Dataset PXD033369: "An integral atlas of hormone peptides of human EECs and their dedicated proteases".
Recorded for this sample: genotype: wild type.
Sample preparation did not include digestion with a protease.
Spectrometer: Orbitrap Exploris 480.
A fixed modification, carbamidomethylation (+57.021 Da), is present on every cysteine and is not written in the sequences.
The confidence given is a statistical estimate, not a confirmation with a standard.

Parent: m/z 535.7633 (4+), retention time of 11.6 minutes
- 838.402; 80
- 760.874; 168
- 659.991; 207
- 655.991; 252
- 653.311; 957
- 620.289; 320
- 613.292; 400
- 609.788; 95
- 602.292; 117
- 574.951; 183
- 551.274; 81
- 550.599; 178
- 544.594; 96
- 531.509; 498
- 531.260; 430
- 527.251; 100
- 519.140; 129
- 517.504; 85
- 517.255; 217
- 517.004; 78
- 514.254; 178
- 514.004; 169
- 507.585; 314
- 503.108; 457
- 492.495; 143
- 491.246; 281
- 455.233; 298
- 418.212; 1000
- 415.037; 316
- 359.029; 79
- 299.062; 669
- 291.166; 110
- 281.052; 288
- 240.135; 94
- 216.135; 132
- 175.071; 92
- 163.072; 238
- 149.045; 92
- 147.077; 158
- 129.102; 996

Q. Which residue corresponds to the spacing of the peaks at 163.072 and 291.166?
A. Between the peaks lies a gap of 128.094, matching lysine (K), for which the residue mass is 128.095.

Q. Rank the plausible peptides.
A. SSKDVMEKREDSKEAEKSG
Estimated confidence: 99%

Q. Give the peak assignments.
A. a2 (147.077), y2 (163.072), b2 (175.071), internal SK (216.135), y3 (291.166), y8(2+) (418.212), y12(3+) (455.233), y5 (491.246), b13(3+) (507.585), y18(4+) (514.004), y18(4+) iso1 (514.254), precursor-18(4+) (531.260), precursor-17(4+) (531.509), b14(3+) (550.599), y15(3+) (574.951), y11-17(2+) (609.788), y16(3+) (613.292), y6 (620.289), b11(2+) (653.311), y17(3+) (655.991), b17(3+) (659.991), b13(2+) (760.874)